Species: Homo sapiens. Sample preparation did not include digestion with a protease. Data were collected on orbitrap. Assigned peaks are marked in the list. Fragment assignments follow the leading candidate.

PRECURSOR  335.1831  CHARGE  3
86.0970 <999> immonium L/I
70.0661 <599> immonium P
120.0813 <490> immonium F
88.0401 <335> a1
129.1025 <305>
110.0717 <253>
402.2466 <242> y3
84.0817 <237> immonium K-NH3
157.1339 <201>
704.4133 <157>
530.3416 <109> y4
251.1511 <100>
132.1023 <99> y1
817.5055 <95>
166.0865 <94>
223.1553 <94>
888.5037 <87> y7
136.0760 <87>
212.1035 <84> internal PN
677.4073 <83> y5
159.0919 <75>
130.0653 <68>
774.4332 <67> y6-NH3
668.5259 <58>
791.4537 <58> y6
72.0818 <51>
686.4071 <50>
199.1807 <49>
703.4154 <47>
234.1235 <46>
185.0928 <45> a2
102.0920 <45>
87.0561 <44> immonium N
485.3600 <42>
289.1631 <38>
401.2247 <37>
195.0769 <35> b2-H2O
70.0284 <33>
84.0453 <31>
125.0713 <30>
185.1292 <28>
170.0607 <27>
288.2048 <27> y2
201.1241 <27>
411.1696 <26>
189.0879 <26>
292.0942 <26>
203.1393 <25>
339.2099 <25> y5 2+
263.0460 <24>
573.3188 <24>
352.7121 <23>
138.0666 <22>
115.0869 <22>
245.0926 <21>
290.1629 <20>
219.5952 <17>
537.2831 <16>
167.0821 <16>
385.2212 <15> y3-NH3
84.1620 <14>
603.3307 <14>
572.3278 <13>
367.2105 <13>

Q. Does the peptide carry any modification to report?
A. No.

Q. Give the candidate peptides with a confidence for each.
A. DPNFKNRL
Probability correct: 0.99

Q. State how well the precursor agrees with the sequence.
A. The calculated m/z comes out at 335.1822, for an error of +2.8 ppm.

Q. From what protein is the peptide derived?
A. Mitochondrial import receptor subunit TOM20 homolog (TOMM20, Q15388), residues 31 to 38.

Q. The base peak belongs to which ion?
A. The annotation at m/z 86.0970 is immonium L/I, which stands for the immonium ion of leucine or isoleucine.

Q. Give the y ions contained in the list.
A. y1, y2, y3, y4, y5, y6 and y7.